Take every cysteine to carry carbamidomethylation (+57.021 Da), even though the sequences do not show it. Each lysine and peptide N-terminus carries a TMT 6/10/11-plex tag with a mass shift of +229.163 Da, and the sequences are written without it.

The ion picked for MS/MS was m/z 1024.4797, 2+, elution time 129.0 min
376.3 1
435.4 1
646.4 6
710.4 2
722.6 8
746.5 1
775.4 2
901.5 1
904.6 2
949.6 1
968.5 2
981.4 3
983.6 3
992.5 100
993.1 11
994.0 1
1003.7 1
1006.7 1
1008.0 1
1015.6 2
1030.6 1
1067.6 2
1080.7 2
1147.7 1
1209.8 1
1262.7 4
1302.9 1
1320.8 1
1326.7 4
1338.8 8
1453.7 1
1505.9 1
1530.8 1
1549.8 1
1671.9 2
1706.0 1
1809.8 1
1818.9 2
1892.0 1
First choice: M[+15.9949]AFDEEVGSDSAELFR [very strong]
Modified residues: oxidation on M1; Precursor error: +2.0 ppm; Intensity explained: 18%; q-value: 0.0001; Protein match: Myotubularin-related protein 5 (SBF1, O95248); Taxon: Homo sapiens; Measured neutral mass: 2046.945 Da
Assignments:
722.6 y6
1338.8 y12
1326.7 b10
981.4 y9
1080.7 y10
1015.6 precursor-H2O++
1067.6 b7
968.5 b6
1320.8 y12-H2O
435.4 y3

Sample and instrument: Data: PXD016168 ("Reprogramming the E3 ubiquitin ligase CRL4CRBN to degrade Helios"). Sample: Homo sapiens. Sample conditions: run type: fraction series; strain: Jurkat; material: cells; health: T-cell acute lymphoblastic leukemia cell line; time: 4 hours; tmt channels: vehicle (DMSO) x3, ALV1 1 µM, ALV2 1 µM; fraction: 12. The proteins had been digested by trypsin. The instrument was Orbitrap Fusion Lumos, and the fragmentation method was CID. MS2 resolution: low (0.5 m/z tolerance).